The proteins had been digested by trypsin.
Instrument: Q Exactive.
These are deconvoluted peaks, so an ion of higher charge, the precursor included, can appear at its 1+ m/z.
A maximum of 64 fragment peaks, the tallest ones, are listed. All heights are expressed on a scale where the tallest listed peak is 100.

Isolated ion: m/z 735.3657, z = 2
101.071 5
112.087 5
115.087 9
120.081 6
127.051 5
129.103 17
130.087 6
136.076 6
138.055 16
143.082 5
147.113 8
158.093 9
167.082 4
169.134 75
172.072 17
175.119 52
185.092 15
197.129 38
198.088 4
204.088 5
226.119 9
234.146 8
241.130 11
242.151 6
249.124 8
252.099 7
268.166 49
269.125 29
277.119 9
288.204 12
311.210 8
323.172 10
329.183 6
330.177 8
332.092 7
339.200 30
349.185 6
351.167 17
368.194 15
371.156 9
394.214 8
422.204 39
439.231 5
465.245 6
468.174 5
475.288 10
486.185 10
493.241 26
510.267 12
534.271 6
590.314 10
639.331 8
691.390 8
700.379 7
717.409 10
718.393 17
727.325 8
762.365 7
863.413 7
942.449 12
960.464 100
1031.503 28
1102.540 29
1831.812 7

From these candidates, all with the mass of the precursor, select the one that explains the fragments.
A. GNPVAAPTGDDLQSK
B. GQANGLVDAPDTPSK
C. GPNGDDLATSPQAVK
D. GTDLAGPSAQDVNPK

A, sequence GNPVAAPTGDDLQSK.

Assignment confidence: very high, 98%
Interpreted peaks: 101.07 = imm Q, 115.09 = internal-AA-CO, 129.10 = y1-H2O, 130.09 = y1-NH3, 143.08 = internal-AA, 147.11 = y1, 169.13 = internal-PV-CO, 172.07 = b2, 197.13 = internal-PV, 234.15 = y2, 241.13 = a3, 242.15 = internal-LQ, 252.10 = b3-NH3, 268.17 = internal-PVA, 269.13 = b3, 329.18 = internal-LQS, 351.17 = b4-NH3, 368.19 = b4, 371.16 = internal-PTGD, 422.20 = b5-NH3, 439.23 = b5, 475.29 = y4, 486.19 = internal-PTGDD, 493.24 = b6-NH3, 510.27 = b6, 590.31 = y5, 762.37 = y7, 863.41 = y8, 942.45 = y9-H2O, 960.46 = y9, 1031.50 = y10, 1102.54 = y11